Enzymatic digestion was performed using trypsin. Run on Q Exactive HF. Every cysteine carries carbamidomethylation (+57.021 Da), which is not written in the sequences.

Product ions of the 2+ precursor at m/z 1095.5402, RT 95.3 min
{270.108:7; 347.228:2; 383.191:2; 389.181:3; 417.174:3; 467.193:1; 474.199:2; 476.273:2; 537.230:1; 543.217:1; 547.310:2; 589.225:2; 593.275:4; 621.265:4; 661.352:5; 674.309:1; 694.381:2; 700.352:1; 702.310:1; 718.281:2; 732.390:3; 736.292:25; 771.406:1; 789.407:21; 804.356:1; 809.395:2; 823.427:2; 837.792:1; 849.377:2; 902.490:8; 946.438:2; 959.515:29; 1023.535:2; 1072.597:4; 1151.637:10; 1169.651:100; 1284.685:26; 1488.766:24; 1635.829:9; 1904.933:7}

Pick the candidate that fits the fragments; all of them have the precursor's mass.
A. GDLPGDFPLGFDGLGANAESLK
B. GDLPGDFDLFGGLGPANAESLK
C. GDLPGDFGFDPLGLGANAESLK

C - GDLPGDFGFDPLGLGANAESLK. Ion matches (b and y): 13 for A, 10 for B and 16 for C.

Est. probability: 0.99
Fragment ions: {"y3+": 347.228, "y4+": 476.273, "y5+": 547.310, "y6+": 661.352, "y7+": 732.390, "y8+": 789.407, "y9+": 902.490, "y10+": 959.515, "y11+": 1072.597, "y12+": 1169.651, "y13+": 1284.685, "y15+": 1488.766, "y16+": 1635.829, "y19+": 1904.933, "b4+": 383.191, "b7+": 702.310, "y8-H2O+": 771.406, "y12-H2O+": 1151.637, "b6-H2O+": 537.230, "a7+": 674.309, "int(PGD)": 270.108, "int(PGDF)": 417.174, "int(DFGF)": 467.193, "int(PGDFG)": 474.199, "int(PGDFGF)": 621.265}